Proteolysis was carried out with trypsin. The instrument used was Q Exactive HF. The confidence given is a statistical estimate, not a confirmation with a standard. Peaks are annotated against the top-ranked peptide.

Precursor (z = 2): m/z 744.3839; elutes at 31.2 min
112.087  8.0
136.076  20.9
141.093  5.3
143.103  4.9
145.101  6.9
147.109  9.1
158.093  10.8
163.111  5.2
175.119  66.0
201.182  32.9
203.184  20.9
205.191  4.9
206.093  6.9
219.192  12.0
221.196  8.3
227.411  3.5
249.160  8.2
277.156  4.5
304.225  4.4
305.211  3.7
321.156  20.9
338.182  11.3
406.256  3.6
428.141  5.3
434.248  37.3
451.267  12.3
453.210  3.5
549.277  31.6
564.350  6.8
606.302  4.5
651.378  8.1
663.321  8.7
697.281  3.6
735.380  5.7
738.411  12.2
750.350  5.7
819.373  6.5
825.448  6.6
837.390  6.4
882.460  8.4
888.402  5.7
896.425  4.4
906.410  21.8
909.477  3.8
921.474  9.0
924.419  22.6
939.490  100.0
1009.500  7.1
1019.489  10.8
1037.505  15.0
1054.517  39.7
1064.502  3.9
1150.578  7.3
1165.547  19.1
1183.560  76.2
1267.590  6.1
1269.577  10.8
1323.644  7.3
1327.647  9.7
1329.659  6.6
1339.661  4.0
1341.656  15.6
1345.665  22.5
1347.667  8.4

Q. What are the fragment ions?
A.
mz,ion
112.087,R-NH3 immonium
136.076,Y immonium
158.093,y1-NH3
175.119,y1
249.160,int LY-CO
277.156,int LY
305.211,tag ion
321.156,y2-NH3
338.182,y2
406.256,a1
434.248,b1
451.267,y3
549.277,b2
564.350,y4
606.302,b3
651.378,y5
663.321,b4
735.380,p-H2O++
738.411,y6
750.350,b5
819.373,b6-H2O
825.448,y7
837.390,b6
882.460,y8
896.425,a7
906.410,b7-H2O
921.474,y9-H2O
924.419,b7
939.490,y9
1019.489,b8-H2O
1037.505,b8
1054.517,y10
1150.578,b9

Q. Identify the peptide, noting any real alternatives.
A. {"[+304.2054]-EN[+0.9840]GGSSSILYR": 0.99}

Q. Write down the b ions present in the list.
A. b1, b2, b3, b4, b5, b6, b7, b8 and b9.

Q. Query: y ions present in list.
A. y1, y2, y3, y4, y5, y6, y7, y8, y9 and y10.

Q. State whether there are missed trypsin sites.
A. Missed sites: 0.